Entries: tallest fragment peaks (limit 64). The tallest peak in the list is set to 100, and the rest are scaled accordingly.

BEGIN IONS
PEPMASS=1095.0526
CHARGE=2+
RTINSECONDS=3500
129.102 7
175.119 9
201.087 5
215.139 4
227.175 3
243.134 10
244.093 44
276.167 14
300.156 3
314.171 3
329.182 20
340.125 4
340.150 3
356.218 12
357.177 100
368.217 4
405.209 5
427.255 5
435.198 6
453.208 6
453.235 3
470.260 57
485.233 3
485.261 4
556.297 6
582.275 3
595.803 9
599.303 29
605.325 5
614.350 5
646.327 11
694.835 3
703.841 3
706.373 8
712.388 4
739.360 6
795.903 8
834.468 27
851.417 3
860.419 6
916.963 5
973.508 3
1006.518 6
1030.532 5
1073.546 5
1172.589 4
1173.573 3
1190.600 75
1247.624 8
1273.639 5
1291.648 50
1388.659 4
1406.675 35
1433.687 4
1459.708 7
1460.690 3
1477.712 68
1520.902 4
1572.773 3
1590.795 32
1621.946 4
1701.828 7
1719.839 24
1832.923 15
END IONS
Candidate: (carb)-AEILEIADTPSGDKTSLETR, 99%
Modified residues: carbamylation on the N-terminus
Molecular formula: C91H153N25O37
Calculated monoisotopic mass: 2188.0859 Da
Precursor mass error: +2.2 ppm
Matched intensity: 90%
Species: Homo sapiens
Observed mass: 2188.091 Da
Fragment annotation: 175.119: y_1; 215.139: int(EI-28); 227.175: int(IL); 243.134: int(EI); 244.093: b_2; 276.167: y_2; 300.156: int(IAD); 314.171: int(EIA); 329.182: a_3; 356.218: int(EIL); 357.177: b_3; 405.209: y_3; 427.255: int(LEIA); 470.260: b_4; 485.233: int(PSGDK); 485.261: int(EILE); 595.803: y_11^2+; 599.303: b_5; 605.325: y_5; 646.327: y_12^2+; 694.835: y_13-18^2+; 703.841: y_13^2+; 706.373: y_6; 712.388: b_6; 739.360: y_14^2+; 795.903: y_15^2+; 834.468: y_7; 851.417: y_16-18^2+; 860.419: y_16^2+; 916.963: y_17^2+; 973.508: y_18^2+; 1006.518: y_9; 1172.589: y_11-18; 1173.573: y_11-17; 1190.600: y_11; 1273.639: y_12-18; 1291.648: y_12; 1388.659: y_13-18; 1406.675: y_13; 1459.708: y_14-18; 1460.690: y_14-17; 1477.712: y_14; 1572.773: y_15-18; 1590.795: y_15; 1701.828: y_16-18; 1719.839: y_16; 1832.923: y_17

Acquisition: The biological material was derived from Homo sapiens. The sample: clinical group: histologically normal; time: adult; material: natural killer cells; extract: basic reversed-phase peptide fractionation; method: basic reversed-phase fractionation, LTQ Orbitrap Elite; fraction: 23. Fragment ions were generated by HCD.